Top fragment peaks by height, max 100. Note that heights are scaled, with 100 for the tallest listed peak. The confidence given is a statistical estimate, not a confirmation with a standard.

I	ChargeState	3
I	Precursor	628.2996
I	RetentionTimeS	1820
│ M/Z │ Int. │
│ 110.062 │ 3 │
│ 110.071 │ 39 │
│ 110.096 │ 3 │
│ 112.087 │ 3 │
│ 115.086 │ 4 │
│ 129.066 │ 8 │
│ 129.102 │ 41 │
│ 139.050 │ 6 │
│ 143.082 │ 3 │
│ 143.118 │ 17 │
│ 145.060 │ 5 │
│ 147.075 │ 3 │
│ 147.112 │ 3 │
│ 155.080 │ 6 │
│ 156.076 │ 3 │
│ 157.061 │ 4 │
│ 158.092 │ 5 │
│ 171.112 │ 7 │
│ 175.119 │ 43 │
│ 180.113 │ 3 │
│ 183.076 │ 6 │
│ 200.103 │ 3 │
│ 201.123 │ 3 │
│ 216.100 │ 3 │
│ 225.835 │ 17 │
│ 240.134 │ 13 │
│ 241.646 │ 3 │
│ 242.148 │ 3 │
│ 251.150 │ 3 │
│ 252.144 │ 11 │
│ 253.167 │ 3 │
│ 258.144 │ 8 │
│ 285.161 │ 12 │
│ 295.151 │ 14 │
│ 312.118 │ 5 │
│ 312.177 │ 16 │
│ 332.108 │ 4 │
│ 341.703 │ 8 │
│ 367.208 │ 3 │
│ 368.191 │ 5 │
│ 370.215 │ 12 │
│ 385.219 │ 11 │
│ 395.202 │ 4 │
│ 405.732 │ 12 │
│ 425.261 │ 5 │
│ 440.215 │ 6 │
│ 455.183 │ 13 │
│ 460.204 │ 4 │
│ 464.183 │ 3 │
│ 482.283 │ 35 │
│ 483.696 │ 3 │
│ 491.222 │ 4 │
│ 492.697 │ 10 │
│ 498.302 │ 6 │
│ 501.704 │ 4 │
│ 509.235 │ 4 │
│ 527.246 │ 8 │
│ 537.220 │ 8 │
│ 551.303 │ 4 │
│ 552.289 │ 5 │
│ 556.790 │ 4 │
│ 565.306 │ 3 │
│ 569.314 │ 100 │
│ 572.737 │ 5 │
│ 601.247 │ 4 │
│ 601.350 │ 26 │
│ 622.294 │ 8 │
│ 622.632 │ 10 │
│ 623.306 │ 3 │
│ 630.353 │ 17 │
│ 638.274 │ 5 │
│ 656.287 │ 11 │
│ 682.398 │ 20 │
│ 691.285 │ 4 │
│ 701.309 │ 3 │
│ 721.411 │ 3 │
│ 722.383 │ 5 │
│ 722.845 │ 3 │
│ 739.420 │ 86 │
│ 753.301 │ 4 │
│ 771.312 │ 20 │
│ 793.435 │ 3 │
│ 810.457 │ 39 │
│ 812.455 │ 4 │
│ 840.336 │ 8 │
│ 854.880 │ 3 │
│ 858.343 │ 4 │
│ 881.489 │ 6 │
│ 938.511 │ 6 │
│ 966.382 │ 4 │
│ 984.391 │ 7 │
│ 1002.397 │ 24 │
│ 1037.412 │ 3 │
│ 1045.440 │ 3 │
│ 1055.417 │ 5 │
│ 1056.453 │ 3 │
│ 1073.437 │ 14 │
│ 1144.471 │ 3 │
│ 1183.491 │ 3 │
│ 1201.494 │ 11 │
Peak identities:
175.119,y(1) +R
312.177,y(2) +H
425.261,y(3) +L
482.283,y(4) +G
241.646,y(4)++
569.314,y(5) +S
285.161,y(5)++
682.398,y(6) +L
341.703,y(6)++
739.420,y(7) +G
370.215,y(7)++
810.457,y(8) +A
405.732,y(8)++
881.489,y(9) +A
938.511,y(10) +G
556.790,y(12)++ +SS
183.076,b(2) +[Glu->pyro-Glu]-EA
312.118,b(3) +E
440.215,b(4) +K
527.246,b(5) +S
656.287,b(6) +E
771.312,b(7) +D
858.343,b(8) +S
1002.397,b(10) +SG
501.704,b(10)++
1073.437,b(11) +A
537.220,b(11)++
1144.471,b(12) +A
572.737,b(12)++
1201.494,b(13) +G
601.247,b(13)++
701.309,b(15)++ +LS
854.880,b(18)++ +GLH
158.092,y(1)-NH3
295.151,y(2)-NH3
551.303,y(5)-H2O
552.289,y(5)-NH3
721.411,y(7)-H2O
793.435,y(8)-NH3
509.235,b(5)-H2O
638.274,b(6)-H2O
753.301,b(7)-H2O
840.336,b(8)-H2O
464.183,b(9)-H2O++
984.391,b(10)-H2O
492.697,b(10)-H2O++
1055.417,b(11)-H2O
1183.491,b(13)-H2O
155.080,a(2)
1045.440,a(11)
622.294,precursor-H2O+++
622.632,precursor-NH3+++
115.086,int(AA-CO)
129.066,int(GA)
143.082,int(AA)
143.118,int(GL-CO)
145.060,int(SG)
171.112,int(GL)
200.103,int(GAA)
201.123,int(LS)
240.134,int(EK-H2O)
242.148,int(AGL)
251.150,int(LH)
258.144,int(EK)
332.108,int(SED)
395.202,int(SGLH)
460.204,int(KSED)
110.071,imm H
112.087,imm R-NH3
Candidates:
- [Glu->pyro-Glu]-EAEKSEDSSGAAGLSGLHR	75%
- something else	25%

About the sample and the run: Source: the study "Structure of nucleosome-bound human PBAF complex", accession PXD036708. Sample species: Homo sapiens. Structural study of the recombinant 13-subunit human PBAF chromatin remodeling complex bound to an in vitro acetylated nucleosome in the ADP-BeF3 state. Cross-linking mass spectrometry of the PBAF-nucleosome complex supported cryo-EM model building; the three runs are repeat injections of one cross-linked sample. The sample: strain: Expi293F; material: purified recombinant PBAF complex bound to acetylated nucleosome; treatment: DSS cross-linking with ADP-BeF3. For digestion, trypsin was used. Instrument and fragmentation method: Q Exactive, HCD.